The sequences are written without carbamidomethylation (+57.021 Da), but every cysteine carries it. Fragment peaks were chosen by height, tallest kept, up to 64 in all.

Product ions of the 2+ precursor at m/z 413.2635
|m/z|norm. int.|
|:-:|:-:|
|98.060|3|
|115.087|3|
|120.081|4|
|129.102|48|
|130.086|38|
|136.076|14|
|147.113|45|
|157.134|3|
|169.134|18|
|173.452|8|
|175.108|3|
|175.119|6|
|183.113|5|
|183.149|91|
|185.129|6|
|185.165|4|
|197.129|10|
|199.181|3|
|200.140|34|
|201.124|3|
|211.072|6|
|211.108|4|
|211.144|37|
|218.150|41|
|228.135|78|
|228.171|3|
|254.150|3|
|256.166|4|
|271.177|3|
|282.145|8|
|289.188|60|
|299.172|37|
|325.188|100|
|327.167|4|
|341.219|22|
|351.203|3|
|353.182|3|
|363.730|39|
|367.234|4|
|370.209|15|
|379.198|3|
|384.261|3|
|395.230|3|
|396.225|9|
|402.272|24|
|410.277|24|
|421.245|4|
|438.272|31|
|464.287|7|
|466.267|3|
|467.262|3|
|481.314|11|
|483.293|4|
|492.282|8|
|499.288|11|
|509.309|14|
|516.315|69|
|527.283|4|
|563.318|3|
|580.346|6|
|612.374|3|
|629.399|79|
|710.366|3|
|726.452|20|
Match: VPLNIAAK [0.99]
Mods: none; Formula: C38H68N10O10; Theoretical neutral mass: 824.5120 Da; Organism: Fusobacterium nucleatum; Precursor neutral mass: 824.512 Da; Order not fixed by the main ion series: none
Annotated peaks: [(129.10, "y1-18"), (130.09, "y1-17"), (147.11, "y1"), (169.13, "a2"), (197.13, "b2"), (200.14, "y2-18"), (201.12, "y2-17"), (218.15, "y2"), (256.17, "int. IAA"), (271.18, "y3-18"), (289.19, "y3"), (299.17, "int. NIA"), (325.19, "int. PLN"), (341.22, "int. LNI"), (363.73, "y7^2"), (370.21, "int. NIAA"), (384.26, "y4-18"), (402.27, "y4"), (438.27, "int. PLNI"), (499.29, "y5-17"), (509.31, "int. PLNIA"), (516.32, "y5"), (580.35, "int. PLNIAA"), (612.37, "y6-17"), (629.40, "y6"), (726.45, "y7")]

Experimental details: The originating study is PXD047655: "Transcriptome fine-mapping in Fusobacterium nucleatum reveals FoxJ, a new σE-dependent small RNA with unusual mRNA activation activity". Sample organism: Fusobacterium nucleatum subsp. nucleatum ATCC 23726. Recorded for this sample: strain: ATCC 23726; material: cells; genome: NZ_CP028109.1. The protein sample was treated with trypsin for digestion. The mass spectrometer used was Orbitrap Fusion, with HCD as the fragmentation method.